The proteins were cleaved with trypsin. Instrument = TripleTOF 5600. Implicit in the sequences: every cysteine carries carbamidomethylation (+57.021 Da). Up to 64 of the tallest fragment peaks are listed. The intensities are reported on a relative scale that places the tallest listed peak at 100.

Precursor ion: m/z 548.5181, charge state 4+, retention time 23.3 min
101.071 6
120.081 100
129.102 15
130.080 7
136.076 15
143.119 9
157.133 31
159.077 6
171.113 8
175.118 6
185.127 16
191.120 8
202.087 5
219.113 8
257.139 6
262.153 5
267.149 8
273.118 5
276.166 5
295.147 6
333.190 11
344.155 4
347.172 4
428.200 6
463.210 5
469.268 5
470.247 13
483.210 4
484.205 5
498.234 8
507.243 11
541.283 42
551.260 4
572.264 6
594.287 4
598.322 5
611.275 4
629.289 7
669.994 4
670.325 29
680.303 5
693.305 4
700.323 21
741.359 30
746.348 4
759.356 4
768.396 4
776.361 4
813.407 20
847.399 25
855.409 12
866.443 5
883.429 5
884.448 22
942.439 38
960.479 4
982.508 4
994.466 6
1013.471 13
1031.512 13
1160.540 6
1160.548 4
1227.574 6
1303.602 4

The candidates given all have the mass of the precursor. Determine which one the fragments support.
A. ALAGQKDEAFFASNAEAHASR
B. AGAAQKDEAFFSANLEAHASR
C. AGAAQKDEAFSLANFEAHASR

Final answer: A, ALAGQKDEAFFASNAEAHASR.

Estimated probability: 99%
Fragment matches: 120.081 -> imm F; 541.283 -> y5; 942.439 -> y9; 157.133 -> a2; 741.359 -> y7; 670.325 -> y6; 884.448 -> b9; 813.407 -> b8; 185.127 -> b2; 1013.471 -> y10; 470.247 -> y4; 1031.512 -> b10; 855.409 -> y8; 507.243 -> y10^2; 333.190 -> y3; 219.113 -> int. AF; 498.234 -> y10-H2O^2; 101.071 -> imm Q; 159.077 -> int. AS; 572.264 -> y11-NH3^2; 428.200 -> y8^2; 175.118 -> y1; 276.166 -> b6-H2O^2; 273.118 -> int. ASN; 262.153 -> y2; 463.210 -> y9-NH3^2; 866.443 -> b9-H2O; 1160.548 -> y11; 344.155 -> int. ASNA